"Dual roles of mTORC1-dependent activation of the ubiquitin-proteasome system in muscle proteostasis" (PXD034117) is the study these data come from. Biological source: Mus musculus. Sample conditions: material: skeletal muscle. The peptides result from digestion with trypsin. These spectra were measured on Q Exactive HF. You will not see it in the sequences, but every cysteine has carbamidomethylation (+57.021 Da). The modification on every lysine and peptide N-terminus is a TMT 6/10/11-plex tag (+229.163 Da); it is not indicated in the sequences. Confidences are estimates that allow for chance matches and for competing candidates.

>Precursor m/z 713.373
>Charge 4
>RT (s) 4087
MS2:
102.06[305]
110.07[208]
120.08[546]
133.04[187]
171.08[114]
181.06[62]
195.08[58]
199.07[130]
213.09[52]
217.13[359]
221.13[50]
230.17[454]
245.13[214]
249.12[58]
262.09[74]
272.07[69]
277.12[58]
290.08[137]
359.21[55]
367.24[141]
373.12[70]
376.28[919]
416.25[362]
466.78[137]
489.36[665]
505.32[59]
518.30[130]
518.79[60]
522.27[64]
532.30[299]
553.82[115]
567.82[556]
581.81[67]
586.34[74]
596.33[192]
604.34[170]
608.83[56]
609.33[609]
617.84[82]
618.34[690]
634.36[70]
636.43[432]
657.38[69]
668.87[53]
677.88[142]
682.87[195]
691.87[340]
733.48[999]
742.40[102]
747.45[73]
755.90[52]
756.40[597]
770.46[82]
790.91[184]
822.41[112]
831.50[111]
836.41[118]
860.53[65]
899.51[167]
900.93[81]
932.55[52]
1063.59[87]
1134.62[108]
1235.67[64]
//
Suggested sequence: EKDTMATFECETSEPFIK (prob. 0.99)
Mods: only the fixed ones
Calculated monoisotopic mass: 2849.4436 Da
Intensity explained: 78%
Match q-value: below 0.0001
Protein match: Titin (Ttn, A2ASS6)
Protein positions: 2193-2210
Residues the ladder does not order: K2-D3, T12-E14
Explained peaks: 102.06 immonium E, 120.08 immonium F, 133.04 immonium C(cam), 217.13 int PF-CO, 221.13 int TF-CO, 230.17 whole tag, 245.13 int PF, 249.12 int TF, 262.09 int EC-CO, 272.07 int EC-H2O, 277.12 int FE, 290.08 int EC, 359.21 b1, 367.24 y4²⁺, 376.28 y1, 416.25 b3²⁺, 466.78 b4²⁺, 489.36 y2, 532.30 b5²⁺, 567.82 b6²⁺, 609.33 b7-H2O²⁺, 618.34 b7²⁺, 636.43 y3, 682.87 b8-H2O²⁺, 691.87 b8²⁺, 733.48 y4, 756.40 b9²⁺, 831.50 b3, 836.41 b10²⁺, 900.93 b11²⁺, 932.55 b4, 1063.59 b5, 1134.62 b6, 1235.67 b7